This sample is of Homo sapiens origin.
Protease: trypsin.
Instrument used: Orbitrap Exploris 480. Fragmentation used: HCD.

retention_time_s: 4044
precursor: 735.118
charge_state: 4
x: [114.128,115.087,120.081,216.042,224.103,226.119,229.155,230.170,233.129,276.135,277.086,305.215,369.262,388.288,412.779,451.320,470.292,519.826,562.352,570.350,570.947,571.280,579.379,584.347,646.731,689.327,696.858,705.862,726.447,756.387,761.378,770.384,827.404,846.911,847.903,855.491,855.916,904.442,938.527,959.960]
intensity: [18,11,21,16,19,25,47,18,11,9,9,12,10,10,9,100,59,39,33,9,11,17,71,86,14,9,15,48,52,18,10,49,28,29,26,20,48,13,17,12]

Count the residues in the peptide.
Residues: 16.

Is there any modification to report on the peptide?
Yes, the peptide carries a TMTpro tag on the N-terminus, a TMTpro tag on K1, phosphorylation on Y6, oxidation on M12 and a TMTpro tag on K16.

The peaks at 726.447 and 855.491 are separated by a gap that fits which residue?
Measured gap 129.044 versus residue mass 129.043: a match to glutamate (E).

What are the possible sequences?
[+304.2071]-K[+304.2071]SDVEY[+79.9663]ENGPQM[+15.9949]EFQK[+304.2071] - 99%

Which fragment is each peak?
451.320 (y1), 579.379 (y2), 726.447 (y3), 855.491 (y4), 369.262 (b1++), 412.779 (b2++), 470.292 (b3++), 519.826 (b4++), 584.347 (b5++), 705.862 (b6++), 770.384 (b7++), 827.404 (b8++), 855.916 (b9++), 904.442 (b10++), 562.352 (y2-NH3), 938.527 (y5-CH4SO), 696.858 (b6-H2O++), 761.378 (b7-H2O++), 846.911 (b9-H2O++), 959.960 (b11-NH3++), 226.119 (int PQ), 276.135 (int FQ), 277.086 (int M[+15.9949]E), 120.081 (imm. F), 216.042 (imm. Y(ph)), 305.215 (cleaved tag)